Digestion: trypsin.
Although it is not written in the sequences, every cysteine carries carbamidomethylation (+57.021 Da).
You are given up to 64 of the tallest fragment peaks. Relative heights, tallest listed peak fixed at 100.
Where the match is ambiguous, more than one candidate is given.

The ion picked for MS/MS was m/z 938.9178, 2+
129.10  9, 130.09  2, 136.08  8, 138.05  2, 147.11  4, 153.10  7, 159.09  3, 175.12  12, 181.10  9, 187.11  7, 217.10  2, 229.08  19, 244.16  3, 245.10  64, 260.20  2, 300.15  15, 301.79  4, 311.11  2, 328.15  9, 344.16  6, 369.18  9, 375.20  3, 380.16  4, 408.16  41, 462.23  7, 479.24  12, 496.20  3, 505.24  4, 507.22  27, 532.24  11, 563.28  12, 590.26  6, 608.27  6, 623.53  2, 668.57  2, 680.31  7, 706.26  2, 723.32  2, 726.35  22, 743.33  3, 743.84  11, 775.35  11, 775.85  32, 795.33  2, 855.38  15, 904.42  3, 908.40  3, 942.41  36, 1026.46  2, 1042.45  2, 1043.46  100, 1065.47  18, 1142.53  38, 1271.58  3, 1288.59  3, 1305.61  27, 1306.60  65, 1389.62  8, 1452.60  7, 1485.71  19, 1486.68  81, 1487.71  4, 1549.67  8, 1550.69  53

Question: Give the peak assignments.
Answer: 136.08 (imm. Y), 175.12 (y1), 229.08 (b2), 300.15 (a3), 328.15 (b3), 344.16 (internal-VPM(+15.99)), 375.20 (y3), 408.16 (internal-PM(+15.99)Y), 462.23 (y4), 507.22 (internal-VPM(+15.99)Y), 563.28 (y5), 608.27 (internal-PM(+15.99)YVT), 726.35 (y6), 775.35 (y13²⁺), 855.38 (y7), 942.41 (y8), 1026.46 (y9-NH3), 1043.46 (y9), 1142.53 (y10), 1288.59 (y11-NH3), 1305.61 (y11), 1452.60 (y12), 1549.67 (y13)

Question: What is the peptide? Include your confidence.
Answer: (+42.01)-ADVPM(+15.99)YVTSEYTSAER
How sure: confident, 99%

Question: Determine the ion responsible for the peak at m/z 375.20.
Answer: It is y3 at m/z 375.20: the last 3 residues (AER), charge 1+.